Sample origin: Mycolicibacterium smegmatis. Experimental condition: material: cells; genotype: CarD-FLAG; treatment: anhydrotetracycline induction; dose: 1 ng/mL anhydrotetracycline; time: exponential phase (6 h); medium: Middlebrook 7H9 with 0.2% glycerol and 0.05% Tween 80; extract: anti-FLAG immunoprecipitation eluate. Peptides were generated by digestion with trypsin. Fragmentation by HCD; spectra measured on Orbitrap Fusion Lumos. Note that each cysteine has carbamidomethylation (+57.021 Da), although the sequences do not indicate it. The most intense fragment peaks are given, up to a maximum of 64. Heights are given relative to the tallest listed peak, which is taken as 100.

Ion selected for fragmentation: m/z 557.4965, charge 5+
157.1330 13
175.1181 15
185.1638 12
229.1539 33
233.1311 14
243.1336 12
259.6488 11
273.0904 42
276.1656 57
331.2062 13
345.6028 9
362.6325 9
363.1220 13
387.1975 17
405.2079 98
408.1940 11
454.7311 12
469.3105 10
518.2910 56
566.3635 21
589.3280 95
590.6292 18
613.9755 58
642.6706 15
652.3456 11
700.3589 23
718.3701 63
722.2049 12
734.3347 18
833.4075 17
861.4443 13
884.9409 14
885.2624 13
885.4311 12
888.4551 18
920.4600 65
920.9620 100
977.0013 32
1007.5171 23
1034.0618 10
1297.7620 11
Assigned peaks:
175.1181  y1 +R
276.1656  y2 +T
405.2079  y3 +E
518.2910  y4 +I
259.6488  y4 2+
589.3280  y5 +A
718.3701  y6 +E
408.1940  b3 +M[Oxidation]IF
454.7311  b8 2+
1007.5171  b9 +V
884.9409  b16 2+
920.4600  b17 2+ +A
613.9755  b17 3+
977.0013  b18 2+ +L
387.1975  y3-H2O
700.3589  y6-H2O
233.1311  a2
243.1336  internal IE
920.9620  b17 2+ 13C
Leading candidate: M[Oxidation]IFKVGDTVVYPHHGAALIEAIETR
P(correct): 0.99
Modified residues: oxidation on M1
Molecular formula: C126H199N33O36S
Explained intensity: 70%
Bond coverage: 12 of 24
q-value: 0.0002
Organism: Mycolicibacterium smegmatis
Neutral mass: 2782.446 Da
Order taken from the database: M1-F3, K4-T8, V10-A16